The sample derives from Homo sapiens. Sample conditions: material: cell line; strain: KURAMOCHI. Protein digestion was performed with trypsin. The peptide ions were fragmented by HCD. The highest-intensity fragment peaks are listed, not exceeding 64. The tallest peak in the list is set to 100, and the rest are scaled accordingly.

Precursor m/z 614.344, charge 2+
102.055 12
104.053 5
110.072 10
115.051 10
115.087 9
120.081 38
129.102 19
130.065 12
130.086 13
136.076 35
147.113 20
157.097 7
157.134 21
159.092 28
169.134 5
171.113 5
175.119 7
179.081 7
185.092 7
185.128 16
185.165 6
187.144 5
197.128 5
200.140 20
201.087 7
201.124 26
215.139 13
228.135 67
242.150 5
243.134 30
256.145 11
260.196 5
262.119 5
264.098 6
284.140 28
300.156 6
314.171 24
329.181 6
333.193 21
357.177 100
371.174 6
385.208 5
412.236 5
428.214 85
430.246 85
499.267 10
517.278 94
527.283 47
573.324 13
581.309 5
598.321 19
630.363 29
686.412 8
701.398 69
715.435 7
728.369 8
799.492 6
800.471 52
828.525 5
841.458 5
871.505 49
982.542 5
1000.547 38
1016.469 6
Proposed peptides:
#1 (+43.01)-AIEAVAISPWK (prob. 99%)
Matched intensity: 83% | Species: Homo sapiens | Stretches of unproven order: none
Peaks accounted for:
ion	m/z
imm(E)	102.06
b1	115.05
y1-H2O	129.10
y1-NH3	130.09
y1	147.11
internal-SP-CO	157.10
internal-AI-CO	157.13
imm(W)	159.09
internal-AV	171.11
internal-SP	185.09
internal-AI	185.13
a2	200.14
internal-EA	201.09
internal-IS	201.12
internal-IE-CO	215.14
b2	228.14
internal-AVA	242.15
internal-IE	243.13
internal-PW-CO	256.15
internal-PW	284.14
internal-EAV	300.16
internal-IEA	314.17
a3	329.18
y2	333.19
b3	357.18
internal-SPW	371.17
y3-H2O	412.24
b4	428.21
y3	430.25
y4-H2O	499.27
y4	517.28
b5	527.28
b6	598.32
y5	630.36
y6	701.40
y7	800.47
y8	871.51
y9-H2O	982.54
y9	1000.55